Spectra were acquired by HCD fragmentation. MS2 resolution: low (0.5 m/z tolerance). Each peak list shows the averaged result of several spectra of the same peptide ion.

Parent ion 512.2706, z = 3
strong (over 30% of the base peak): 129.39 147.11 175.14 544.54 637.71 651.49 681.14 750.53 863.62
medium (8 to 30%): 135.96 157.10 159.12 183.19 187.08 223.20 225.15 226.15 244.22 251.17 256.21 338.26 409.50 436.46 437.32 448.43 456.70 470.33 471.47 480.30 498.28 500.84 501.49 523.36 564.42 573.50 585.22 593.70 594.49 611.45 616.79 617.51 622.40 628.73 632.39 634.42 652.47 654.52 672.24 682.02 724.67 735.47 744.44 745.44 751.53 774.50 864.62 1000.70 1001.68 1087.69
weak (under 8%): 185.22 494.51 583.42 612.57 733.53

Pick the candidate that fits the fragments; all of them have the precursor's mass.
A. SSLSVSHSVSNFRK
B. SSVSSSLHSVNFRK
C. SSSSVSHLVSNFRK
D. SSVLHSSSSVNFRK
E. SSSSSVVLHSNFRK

C
The b and y ion matches total 9 for A, 14 for B, 18 for C, 10 for D and 14 for E.

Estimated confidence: 99%
Assignments: 681.14 (y12++); 147.11 (y1); 750.53 (y6); 651.49 (y5); 175.14 (b2); 863.62 (y7); 637.71 (y11++); 544.54 (y9++); 724.67 (y13++); 751.53 (y6 13C); 864.62 (y7 13C); 652.47 (y5 13C); 500.84 (y8++); 1000.70 (y8); 244.22 (b3-H2O); 1087.69 (y9); 564.42 (y4); 616.79 (b12++); 634.42 (y5-NH3); 1001.68 (y8 13C); 448.43 (b5 or y12-H2O+++); 733.53 (y6-NH3)